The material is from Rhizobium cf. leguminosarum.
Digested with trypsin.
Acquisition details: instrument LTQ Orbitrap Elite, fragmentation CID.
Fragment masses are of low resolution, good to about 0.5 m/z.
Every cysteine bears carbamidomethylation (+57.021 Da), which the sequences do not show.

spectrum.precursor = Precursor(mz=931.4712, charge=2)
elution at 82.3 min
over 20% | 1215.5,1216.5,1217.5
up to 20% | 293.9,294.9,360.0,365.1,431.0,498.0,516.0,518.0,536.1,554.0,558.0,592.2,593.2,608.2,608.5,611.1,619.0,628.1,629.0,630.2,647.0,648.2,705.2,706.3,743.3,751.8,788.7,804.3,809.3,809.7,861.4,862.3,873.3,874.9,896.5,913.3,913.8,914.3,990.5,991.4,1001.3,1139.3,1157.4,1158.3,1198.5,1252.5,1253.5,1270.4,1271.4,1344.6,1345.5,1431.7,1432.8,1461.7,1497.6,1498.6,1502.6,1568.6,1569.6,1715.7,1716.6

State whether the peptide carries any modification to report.
No modifications to list.

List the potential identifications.
LMDASEPQEGVINIAFK
Confidence: 0.99

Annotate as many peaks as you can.
y2 (293.9); y3 (365.1); y5 (592.2); y6 (705.2); y7 (804.3); y8 (861.4); y9 (990.5); y11 (1215.5); y11^2 (608.2); y12 (1344.6); y13 (1431.7); y14 (1502.6); y14^2 (751.8); y15^2 (809.3); y16^2 (874.9); b3 (360.0); b4 (431.0); b5 (518.0); b6 (647.0); b9 (1001.3); b11 (1157.4); b12 (1270.4); b14 (1497.6); b15 (1568.6); b16 (1715.7); y11-NH3 (1198.5); b6-H2O (629.0); b11-H2O (1139.3); b12-H2O (1252.5); a6 (619.0); y5 isotope (593.2); b6-H2O isotope (630.2); b6 isotope (648.2); y6 isotope (706.3); y8 isotope (862.3); y9 isotope (991.4); b11 isotope (1158.3); y11 isotope (1216.5); b12 isotope (1271.4); y12 isotope (1345.5); y13 isotope (1432.8); b14 isotope (1498.6); b15 isotope (1569.6); b16 isotope (1716.6)

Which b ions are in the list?
b3, b4, b5, b6, b9, b11, b12, b14, b15 and b16.

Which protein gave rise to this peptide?
Helicase HerA-like C-terminal domain-containing protein (GGI64_006182, A0A7Z0E650, Rhizobium leguminosarum), residues 131 to 147 (shared; other genes: 20).